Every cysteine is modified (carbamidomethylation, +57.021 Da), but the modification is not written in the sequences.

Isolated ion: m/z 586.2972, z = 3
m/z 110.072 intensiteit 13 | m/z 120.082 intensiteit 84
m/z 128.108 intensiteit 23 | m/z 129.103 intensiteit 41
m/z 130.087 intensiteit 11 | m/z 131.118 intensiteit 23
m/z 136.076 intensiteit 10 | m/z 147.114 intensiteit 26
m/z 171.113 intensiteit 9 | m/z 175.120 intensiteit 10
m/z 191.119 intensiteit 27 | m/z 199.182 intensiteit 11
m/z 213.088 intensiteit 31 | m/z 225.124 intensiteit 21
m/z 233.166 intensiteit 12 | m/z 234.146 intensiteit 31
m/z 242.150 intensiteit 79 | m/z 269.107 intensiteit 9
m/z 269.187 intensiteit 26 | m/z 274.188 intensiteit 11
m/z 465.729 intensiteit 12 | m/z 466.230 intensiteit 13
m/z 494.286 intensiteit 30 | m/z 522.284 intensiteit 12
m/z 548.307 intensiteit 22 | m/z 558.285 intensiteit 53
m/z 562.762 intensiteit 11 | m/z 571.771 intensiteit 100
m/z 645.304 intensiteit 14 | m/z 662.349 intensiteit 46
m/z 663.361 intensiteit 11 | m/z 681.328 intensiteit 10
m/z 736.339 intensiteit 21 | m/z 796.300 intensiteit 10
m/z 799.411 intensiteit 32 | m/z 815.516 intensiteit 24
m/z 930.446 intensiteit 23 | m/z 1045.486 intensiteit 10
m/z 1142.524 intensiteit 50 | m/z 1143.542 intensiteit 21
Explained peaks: y1 = 147.114, y2 = 234.146, y5 = 548.307, y6 = 662.349, y7 = 799.411, y8 = 930.446, y8 2+ = 465.729, y9 = 1045.486, y10 = 1142.524, y10 2+ = 571.771, y11 2+ = 645.304, b2 = 269.187, y1-H2O = 129.103, y1-NH3 = 130.087, y10-H2O 2+ = 562.762, y13-NH3 2+ = 736.339, a1 = 128.108, int(PD) = 213.088, int(LQ) = 242.150, int(MH) = 269.107, immonium H = 110.072, immonium F = 120.082, y8 2+ 13C = 466.230
Candidate sequences:
1) (ac)-ILQAFPDMHNSNISK, confident
Mass error: +4.8 ppm | Cleavages seen: 10 of 14 | Order not shown by the fragments: I1-L2, Q3-A4, S11-I13

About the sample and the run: The sample analysed here came from Homo sapiens. The digesting enzyme was trypsin. The fragmentation method was HCD.